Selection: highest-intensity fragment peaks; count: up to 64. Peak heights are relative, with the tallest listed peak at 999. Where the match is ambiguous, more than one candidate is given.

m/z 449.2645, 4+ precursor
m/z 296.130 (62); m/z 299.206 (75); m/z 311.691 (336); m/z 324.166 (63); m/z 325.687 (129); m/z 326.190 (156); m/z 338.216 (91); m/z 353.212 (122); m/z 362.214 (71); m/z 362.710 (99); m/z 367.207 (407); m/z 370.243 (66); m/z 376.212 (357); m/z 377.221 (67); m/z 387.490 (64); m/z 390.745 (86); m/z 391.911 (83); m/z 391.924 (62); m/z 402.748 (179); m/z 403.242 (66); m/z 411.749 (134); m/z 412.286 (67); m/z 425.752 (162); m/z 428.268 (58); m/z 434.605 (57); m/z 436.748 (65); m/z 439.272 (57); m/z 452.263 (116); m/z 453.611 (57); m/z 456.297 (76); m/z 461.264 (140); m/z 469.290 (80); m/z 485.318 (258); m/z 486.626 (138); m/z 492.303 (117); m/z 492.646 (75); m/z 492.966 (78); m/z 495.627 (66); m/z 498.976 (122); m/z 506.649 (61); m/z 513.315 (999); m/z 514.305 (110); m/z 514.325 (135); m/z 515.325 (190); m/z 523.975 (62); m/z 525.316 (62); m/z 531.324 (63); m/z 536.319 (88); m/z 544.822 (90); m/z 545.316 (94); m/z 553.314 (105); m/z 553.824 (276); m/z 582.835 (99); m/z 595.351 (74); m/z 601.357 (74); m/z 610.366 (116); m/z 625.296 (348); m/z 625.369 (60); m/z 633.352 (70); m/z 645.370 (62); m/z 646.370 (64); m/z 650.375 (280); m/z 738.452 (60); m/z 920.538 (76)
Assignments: {"b5": 513.315, "b7-H2O(2+)": 367.207, "b7(2+)": 376.212, "b6": 650.375, "b11(2+)": 553.824, "a5": 485.318, "b8(2+)": 425.752, "b9(2+)": 461.264, "b6(2+)": 325.687, "b12(2+)": 610.366, "b9-H2O(2+)": 452.263, "b11-NH3(2+)": 545.316, "b11-H2O(2+)": 544.822, "b4": 456.297, "internal-VAK": 299.206, "b12-H2O(2+)": 601.357, "b6-NH3": 633.352, "internal-AKGL": 370.243, "b10(2+)": 525.316, "b15(2+)": 738.452, "b4-NH3": 439.272}
Suggested sequence: RLVSGHTVAKGLKGAQAT
Match confidence: very high, 99%
Other possibilities: -
PTMs: none | Cleavages seen: 10 of 17 | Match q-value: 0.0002 | Protein match: Bile salt-activated lipase (Cel, Q64285) | Species: Mus musculus | Order not fixed by the main ion series: R1-S4, K13-A15, Q16-T18

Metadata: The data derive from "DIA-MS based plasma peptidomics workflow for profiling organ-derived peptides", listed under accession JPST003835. The analysed material came from Mus musculus. Experimental condition: material: pancreas; extract: endogenous peptide extract. The analysis was done without digesting the sample with a protease. Acquisition instrument: timsTOF HT.